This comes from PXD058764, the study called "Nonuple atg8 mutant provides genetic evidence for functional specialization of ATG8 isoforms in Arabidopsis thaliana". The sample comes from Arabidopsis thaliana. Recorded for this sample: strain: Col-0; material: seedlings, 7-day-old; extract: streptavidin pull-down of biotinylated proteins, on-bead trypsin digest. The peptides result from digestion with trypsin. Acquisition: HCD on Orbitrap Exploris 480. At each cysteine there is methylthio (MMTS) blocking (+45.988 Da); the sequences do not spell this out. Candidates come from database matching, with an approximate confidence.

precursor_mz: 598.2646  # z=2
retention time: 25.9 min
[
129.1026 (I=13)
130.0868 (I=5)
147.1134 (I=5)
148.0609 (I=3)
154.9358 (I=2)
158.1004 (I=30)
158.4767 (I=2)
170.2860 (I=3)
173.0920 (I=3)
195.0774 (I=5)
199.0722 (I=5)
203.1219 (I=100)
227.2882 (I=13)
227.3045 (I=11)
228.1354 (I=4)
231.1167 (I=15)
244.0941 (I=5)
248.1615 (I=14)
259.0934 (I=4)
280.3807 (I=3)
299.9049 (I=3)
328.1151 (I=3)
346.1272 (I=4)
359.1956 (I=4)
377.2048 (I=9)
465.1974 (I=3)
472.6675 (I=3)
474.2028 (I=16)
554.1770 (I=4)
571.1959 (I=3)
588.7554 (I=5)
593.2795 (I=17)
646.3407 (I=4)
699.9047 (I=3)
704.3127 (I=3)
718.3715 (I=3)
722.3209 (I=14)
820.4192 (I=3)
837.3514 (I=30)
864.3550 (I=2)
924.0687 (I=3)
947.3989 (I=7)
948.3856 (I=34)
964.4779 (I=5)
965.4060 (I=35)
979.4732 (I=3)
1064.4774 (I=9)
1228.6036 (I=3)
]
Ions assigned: 129.1026 y1-H2O; 130.0868 y1-NH3; 147.1134 y1; 203.1219 a2; 228.1354 internal VQ; 231.1167 b2; 244.0941 internal QD; 248.1615 y2; 259.0934 internal EE; 328.1151 internal ESE-H2O; 346.1272 internal ESE; 359.1956 y3-H2O; 377.2048 y3; 474.2028 b4; 593.2795 y5; 704.3127 y6-H2O; 722.3209 y6; 837.3514 y7; 947.3989 y8-H2O; 948.3856 y8-NH3; 965.4060 y8; 1064.4774 y9
Interpretation: MVQDESEETK - probable, 90%
Calculated mass: 1194.5074 Da
Intensity explained: 73%
Backbone bonds with an ion: 8 of 9
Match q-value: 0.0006
Order taken from the database: S6-E7